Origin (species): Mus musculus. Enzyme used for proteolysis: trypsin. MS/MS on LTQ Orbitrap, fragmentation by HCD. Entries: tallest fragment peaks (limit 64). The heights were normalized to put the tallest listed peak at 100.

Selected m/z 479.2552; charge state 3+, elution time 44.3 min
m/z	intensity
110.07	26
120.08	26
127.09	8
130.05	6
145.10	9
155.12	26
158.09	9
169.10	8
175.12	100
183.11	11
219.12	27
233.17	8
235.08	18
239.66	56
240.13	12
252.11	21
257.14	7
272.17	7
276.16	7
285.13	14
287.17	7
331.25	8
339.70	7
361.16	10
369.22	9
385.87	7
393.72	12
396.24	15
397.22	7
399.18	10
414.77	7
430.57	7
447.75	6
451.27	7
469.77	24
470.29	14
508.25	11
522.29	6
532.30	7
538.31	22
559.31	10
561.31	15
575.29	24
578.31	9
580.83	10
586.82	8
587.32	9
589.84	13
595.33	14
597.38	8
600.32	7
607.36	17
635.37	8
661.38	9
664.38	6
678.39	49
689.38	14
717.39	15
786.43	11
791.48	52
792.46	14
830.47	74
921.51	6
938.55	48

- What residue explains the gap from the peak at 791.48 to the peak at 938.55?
  With a residue mass of 147.07, phenylalanine (F) matches the gap of 147.07.

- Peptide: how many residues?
  Number of residues: 11.

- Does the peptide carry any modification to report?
  Yes. Mods: oxidation on M1 and dimethylation on K10.

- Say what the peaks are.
  175.12 y1; 331.25 y2; 239.66 y3(2+); 607.36 y4; 678.39 y5; 339.70 y5(2+); 791.48 y6; 396.24 y6(2+); 938.55 y7; 469.77 y7(2+); 538.31 y8(2+); 595.33 y9(2+); 397.22 y9(3+); 158.09 y1-NH3; 921.51 y7-NH3; 586.82 y9-NH3(2+); 183.11 b2-CH4SO; 219.12 a2; 252.11 int. NH; 257.14 int. HF-CO; 285.13 int. HF; 399.18 int. NHF; 110.07 imm H; 120.08 imm F; 587.32 y9-NH3(2+)+i

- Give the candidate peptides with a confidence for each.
  M(ox)VNHFIAEFK(me2)R (90%)